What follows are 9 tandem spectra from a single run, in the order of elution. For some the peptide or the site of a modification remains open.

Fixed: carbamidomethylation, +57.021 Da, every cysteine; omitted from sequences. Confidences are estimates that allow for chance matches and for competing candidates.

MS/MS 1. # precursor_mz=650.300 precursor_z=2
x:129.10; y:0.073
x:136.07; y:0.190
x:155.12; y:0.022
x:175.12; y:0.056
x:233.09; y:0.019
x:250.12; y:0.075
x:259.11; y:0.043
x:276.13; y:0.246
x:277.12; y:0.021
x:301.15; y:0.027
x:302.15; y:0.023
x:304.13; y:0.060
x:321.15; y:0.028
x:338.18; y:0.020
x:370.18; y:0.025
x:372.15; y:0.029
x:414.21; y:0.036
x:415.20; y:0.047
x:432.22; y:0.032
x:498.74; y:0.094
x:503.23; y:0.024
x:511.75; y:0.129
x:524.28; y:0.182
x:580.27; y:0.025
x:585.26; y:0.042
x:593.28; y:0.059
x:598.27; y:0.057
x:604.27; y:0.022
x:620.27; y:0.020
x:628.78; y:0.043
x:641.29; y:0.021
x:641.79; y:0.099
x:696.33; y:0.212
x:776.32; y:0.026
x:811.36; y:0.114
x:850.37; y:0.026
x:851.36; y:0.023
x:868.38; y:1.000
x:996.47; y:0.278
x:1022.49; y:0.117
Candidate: [Delta:H(2)C(2)]-NYKGDGDSVYR - fairly high, 85%
Calculated mass: 1298.5891 Da | Protein: succinate dehydrogenase (Fjoh_0676, A5FM52)
Ion assignments: 868.38 is y8, 996.47 is y9, 276.13 is a2, 696.33 is y6, 136.07 is imm(Y), 524.28 is y4, 811.36 is y7, 641.79 is prec-17^2, 498.74 is y9^2, 304.13 is b2, 175.12 is y1, 415.20 is b3-17, 414.21 is b3-18, 432.22 is b3, 321.15 is y2-17, 301.15 is KGD internal, 776.32 is b7, 850.37 is y8-18, 580.27 is y10^2, 851.36 is y8-17, 604.27 is b5, 641.29 is prec-18^2, 338.18 is y2

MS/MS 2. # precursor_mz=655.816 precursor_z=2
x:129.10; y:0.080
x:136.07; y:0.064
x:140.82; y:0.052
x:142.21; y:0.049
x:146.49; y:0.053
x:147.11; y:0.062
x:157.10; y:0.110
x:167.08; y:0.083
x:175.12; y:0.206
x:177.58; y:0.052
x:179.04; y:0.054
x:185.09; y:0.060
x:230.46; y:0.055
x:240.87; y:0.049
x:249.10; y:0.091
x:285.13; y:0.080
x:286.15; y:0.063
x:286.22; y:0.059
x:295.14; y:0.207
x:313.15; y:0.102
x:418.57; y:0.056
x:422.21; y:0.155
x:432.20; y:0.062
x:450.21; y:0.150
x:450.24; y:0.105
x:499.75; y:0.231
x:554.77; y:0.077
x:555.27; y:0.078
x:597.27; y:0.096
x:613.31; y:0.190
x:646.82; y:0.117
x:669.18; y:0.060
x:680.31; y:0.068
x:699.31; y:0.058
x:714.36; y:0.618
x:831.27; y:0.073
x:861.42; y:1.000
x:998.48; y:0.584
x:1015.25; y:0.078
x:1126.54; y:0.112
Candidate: [Delta:H(2)C(2)]-ASQHFTYFQR - fairly high, 90%
Calculated mass: 1309.6204 Da | Protein: Outermembrane protein (Fjoh_3514, A5FE38)
Ion assignments: 861.42 is y6, 714.36 is y5, 998.48 is y7, 499.75 is y7^2, 295.14 is b3-18, 175.12 is y1, 613.31 is y4, 422.21 is y6-18^2, 450.21 is b4, 646.82 is prec-18^2, 1126.54 is y8, 157.10 is a2, 450.24 is y3, 313.15 is b3, 597.27 is b5, 167.08 is b2-18, 285.13 is HF internal, 555.27 is y8-18^2 iso1, 554.77 is y8-18^2, 680.31 is b6-18, 136.07 is imm(Y), 286.15 is y2-17, 432.20 is b4-18, 185.09 is b2

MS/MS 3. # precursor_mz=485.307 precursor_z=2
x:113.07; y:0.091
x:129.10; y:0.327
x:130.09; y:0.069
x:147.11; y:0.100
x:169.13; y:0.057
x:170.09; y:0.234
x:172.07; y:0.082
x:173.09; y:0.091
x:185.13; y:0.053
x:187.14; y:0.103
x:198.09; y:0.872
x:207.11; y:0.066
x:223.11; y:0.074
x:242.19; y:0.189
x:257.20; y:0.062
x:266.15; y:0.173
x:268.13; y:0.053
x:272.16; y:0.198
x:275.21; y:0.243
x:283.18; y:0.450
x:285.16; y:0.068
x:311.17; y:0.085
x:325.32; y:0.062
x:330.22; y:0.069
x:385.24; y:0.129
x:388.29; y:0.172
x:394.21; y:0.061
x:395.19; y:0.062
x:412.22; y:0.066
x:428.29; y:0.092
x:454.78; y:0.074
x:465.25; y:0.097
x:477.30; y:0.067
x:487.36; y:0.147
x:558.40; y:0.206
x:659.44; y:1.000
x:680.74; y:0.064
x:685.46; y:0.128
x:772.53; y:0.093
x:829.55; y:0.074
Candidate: [Delta:H(2)C(2)]-NGITAVLKK - fairly high, 90%
Calculated mass: 968.6019 Da | Protein: Large ribosomal subunit protein bL28 (rpmB, A5F9Z1)
Ion assignments: 659.44 is y6, 198.09 is b2, 283.18 is a3, 129.10 is y1-18, 275.21 is y2, 170.09 is a2, 558.40 is y5, 272.16 is GIT internal, 242.19 is LK internal, 388.29 is y3, 487.36 is y4, 385.24 is ITAV internal, 147.11 is y1, 465.25 is b5-18, 772.53 is y7, 113.07 is a1, 173.09 is TA internal, 311.17 is b3, 829.55 is y8, 130.09 is y1-17, 330.22 is y6^2, 412.22 is b4, 257.20 is y2-18, 395.19 is b4-17, 394.21 is b4-18

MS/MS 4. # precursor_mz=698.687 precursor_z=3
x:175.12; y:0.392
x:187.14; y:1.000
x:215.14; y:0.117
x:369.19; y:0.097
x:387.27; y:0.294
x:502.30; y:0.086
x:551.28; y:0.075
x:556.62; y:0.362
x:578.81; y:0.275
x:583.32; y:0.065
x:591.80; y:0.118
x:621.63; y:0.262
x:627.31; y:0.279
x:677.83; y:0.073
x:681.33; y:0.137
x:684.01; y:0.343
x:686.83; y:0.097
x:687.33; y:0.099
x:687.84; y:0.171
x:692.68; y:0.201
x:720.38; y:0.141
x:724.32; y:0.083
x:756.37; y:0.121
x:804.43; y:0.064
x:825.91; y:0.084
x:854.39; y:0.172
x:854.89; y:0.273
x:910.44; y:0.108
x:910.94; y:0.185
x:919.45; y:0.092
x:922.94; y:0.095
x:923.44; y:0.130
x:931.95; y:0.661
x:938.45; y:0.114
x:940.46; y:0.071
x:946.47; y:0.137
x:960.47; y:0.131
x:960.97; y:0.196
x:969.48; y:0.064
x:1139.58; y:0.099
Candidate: TIPDRHW[Dioxidation]ATYYRDVLR - low, 40%
Ion assignments: 187.14 is a2, 931.95 is y14-17^2, 175.12 is y1, 387.27 is y3, 627.31 is y14^3, 578.81 is y9^2, 854.89 is b13^2 iso1, 692.68 is prec-18^3, 960.97 is b15^2 iso1, 854.39 is b13^2, 687.84 is y10^2, 720.38 is b6, 960.47 is b15^2, 756.37 is y11^2, 215.14 is b2, 938.45 is b7, 1139.58 is y9-17, 369.19 is PDR internal, 502.30 is y4, 825.91 is y12-17^2, 724.32 is PDRHW[Dioxidation] internal, 940.46 is y14^2, 583.32 is b5, 804.43 is y6-17

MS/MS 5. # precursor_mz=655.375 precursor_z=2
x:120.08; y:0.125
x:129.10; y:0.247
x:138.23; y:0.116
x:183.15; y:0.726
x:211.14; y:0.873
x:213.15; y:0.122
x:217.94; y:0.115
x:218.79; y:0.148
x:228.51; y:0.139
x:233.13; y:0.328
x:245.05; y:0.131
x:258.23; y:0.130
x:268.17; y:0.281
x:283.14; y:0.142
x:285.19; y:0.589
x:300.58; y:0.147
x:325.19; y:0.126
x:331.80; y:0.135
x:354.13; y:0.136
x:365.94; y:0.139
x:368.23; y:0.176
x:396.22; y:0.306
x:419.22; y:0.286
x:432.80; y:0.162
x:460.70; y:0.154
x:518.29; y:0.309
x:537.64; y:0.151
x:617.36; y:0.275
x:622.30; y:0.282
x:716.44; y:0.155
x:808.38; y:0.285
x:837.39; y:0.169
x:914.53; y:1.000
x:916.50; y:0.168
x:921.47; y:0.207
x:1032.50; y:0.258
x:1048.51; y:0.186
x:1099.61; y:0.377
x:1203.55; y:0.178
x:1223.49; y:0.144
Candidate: [Delta:H(2)C(2)]-IAGQPTVVVTGNK - medium, 80%
Ion assignments: 914.53 is y9, 211.14 is b2, 183.15 is a2, 1099.61 is y11, 518.29 is y5, 396.22 is b4, 419.22 is y4, 268.17 is b3, 617.36 is y6, 129.10 is y1-18, 716.44 is y7, 283.14 is GQP internal

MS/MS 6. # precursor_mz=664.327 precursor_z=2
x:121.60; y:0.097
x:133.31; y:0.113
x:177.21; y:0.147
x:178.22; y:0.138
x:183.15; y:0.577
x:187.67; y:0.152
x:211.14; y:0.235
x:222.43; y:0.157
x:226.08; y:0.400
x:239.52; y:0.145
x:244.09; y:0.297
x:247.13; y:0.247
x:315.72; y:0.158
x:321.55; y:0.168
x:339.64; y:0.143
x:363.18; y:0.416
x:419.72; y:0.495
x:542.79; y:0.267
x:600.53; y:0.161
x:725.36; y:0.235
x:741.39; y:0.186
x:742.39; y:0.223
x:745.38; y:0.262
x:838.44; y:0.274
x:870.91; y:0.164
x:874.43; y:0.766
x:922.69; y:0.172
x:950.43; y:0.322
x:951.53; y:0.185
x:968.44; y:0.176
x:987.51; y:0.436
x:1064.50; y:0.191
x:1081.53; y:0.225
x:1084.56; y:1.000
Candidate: ENPIENRDLLD - high, 99%
Calculated mass: 1326.6416 Da | Protein: Ribosome-binding factor A (rbfA, A5FL10)
Ion assignments: 1084.56 is y9, 874.43 is y7, 183.15 is PI-28 internal, 987.51 is y8, 226.08 is b2-18, 950.43 is b8-18, 244.09 is b2, 542.79 is y9^2, 745.38 is y6, 247.13 is y2, 725.36 is PIENRD internal, 211.14 is PI internal, 1081.53 is b9, 1064.50 is b9-17, 968.44 is b8

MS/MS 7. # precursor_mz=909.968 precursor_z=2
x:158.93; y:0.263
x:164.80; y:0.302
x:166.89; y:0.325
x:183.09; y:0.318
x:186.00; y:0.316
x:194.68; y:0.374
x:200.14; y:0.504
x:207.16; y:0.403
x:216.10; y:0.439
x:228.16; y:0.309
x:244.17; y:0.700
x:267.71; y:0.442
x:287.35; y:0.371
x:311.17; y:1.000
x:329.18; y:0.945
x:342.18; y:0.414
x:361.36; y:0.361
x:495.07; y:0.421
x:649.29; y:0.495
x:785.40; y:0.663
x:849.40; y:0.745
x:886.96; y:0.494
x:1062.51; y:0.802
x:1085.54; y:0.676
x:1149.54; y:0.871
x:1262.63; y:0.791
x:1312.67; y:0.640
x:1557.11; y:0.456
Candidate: LTNINLSNVSIEM[Oxidation]EPK with an M+1 precursor - fairly high, 90%
Calculated mass: 1816.9241 Da | Protein: Carboxypeptidase-like regulatory domain-containing protein (Fjoh_1476, A5FJW3)
Ion assignments: 311.17 is b3-18, 329.18 is b3, 1149.54 is y10, 1062.51 is y9, 1262.63 is y11, 849.40 is y7, 244.17 is y2, 1085.54 is y10-64, 785.40 is y7-64, 1312.67 is y12-64, 649.29 is y5, 216.10 is TN internal, 342.18 is NIN internal

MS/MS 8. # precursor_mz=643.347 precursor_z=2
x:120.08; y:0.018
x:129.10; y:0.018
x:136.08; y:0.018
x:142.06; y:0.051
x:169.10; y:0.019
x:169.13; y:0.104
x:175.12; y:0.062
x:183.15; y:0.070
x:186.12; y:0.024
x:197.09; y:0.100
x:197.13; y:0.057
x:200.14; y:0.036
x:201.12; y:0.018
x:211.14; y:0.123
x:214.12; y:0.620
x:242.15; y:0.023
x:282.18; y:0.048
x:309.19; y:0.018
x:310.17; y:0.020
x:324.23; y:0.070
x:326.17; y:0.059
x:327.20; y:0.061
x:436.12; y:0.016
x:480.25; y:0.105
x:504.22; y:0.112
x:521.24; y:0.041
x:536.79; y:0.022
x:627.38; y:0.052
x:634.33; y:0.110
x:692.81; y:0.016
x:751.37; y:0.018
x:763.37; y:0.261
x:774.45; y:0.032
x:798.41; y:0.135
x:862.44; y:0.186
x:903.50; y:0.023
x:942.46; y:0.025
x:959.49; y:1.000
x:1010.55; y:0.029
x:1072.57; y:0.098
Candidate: VNLPVEIW[Dioxidation]QR - fairly high, 90%
Calculated mass: 1284.6826 Da | Protein: Aminopeptidase N-like protein peptidase family M1 (Fjoh_3437, A5FEB2)
Ion assignments: 959.49 is y7, 214.12 is b2, 763.37 is y5, 862.44 is y6, 211.14 is LP internal, 504.22 is y3-17, 634.33 is y4, 480.25 is y7^2, 169.13 is PV-28 internal, 197.09 is b2-17, 1072.57 is y8, 183.15 is LP-28 internal, 175.12 is y1, 327.20 is b3, 326.17 is PVE internal, 197.13 is PV internal, 521.24 is y3, 942.46 is y7-17, 186.12 is a2, 536.79 is y8^2, 310.17 is b3-17, 309.19 is b3-18

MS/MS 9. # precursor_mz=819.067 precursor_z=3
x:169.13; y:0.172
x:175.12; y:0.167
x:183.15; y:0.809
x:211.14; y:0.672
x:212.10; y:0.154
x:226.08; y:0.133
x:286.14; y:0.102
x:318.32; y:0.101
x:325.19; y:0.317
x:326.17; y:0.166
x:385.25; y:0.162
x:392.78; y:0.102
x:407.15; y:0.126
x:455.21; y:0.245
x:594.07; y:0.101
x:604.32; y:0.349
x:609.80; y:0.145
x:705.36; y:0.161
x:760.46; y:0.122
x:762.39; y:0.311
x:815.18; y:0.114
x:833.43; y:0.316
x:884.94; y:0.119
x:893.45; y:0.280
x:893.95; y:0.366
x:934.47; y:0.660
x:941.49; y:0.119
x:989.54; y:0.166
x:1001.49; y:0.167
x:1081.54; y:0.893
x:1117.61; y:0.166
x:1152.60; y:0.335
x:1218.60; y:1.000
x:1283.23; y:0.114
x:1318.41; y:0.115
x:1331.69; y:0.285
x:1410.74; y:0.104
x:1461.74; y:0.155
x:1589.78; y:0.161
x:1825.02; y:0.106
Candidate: [Delta:H(2)C(2)]-LANETDPVEEIHFTAGTPFNAR - fairly high, 85%
Calculated mass: 2454.1816 Da | Protein: TonB-dependent receptor (Fjoh_3901, A5FD15)
Ion assignments: 1218.60 is y11, 1081.54 is y10, 183.15 is a2, 211.14 is b2, 934.47 is y9, 893.95 is y16^2 iso1, 604.32 is y5, 325.19 is b3, 833.43 is y8, 762.39 is y7, 1331.69 is y12, 893.45 is y16^2, 455.21 is PVEE internal, 175.12 is y1, 1001.49 is y18^2, 326.17 is PVE internal, 705.36 is y6, 1589.78 is y14, 609.80 is y11^2

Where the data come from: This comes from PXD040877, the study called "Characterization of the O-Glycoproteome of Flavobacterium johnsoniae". The sample material stems from Flavobacterium johnsoniae UW101. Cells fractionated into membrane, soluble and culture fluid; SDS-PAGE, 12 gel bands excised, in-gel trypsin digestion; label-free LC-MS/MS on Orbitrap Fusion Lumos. The sample: strain: UW101; extract: SDS-PAGE gel bands, trypsin digest. The peptides result from digestion with trypsin. Spectra were acquired on Orbitrap Fusion Lumos.